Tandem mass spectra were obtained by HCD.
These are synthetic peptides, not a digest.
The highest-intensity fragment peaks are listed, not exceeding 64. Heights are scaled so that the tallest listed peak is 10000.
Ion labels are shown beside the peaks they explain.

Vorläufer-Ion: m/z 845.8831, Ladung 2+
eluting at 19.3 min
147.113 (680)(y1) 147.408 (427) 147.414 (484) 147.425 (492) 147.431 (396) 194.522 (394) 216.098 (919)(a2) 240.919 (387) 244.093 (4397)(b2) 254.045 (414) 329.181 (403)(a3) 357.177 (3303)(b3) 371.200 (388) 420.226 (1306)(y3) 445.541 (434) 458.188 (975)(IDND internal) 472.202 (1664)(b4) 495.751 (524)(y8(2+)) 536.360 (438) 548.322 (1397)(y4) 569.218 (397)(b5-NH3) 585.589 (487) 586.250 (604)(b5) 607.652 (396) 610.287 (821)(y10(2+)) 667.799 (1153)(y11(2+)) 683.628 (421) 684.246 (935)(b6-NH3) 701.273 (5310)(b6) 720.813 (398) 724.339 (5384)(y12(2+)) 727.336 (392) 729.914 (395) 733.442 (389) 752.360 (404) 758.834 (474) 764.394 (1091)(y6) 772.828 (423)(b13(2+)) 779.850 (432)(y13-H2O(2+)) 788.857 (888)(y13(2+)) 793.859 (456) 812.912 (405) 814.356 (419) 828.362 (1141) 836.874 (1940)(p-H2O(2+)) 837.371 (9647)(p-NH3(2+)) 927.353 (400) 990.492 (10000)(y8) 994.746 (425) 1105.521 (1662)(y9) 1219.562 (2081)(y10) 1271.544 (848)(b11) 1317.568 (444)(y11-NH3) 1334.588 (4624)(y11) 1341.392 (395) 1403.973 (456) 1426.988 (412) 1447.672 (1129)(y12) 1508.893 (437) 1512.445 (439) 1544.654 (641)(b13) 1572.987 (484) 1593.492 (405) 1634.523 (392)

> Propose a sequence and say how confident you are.
NEIDNDPESEKC(+57.02)IK
Assignment confidence: confident

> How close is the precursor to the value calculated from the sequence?
That is an error of 0.0 ppm, since the calculated m/z is 845.8831.

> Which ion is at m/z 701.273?
The peak at m/z 701.273 is b6: the first 6 residues (NEIDND), charge 1+.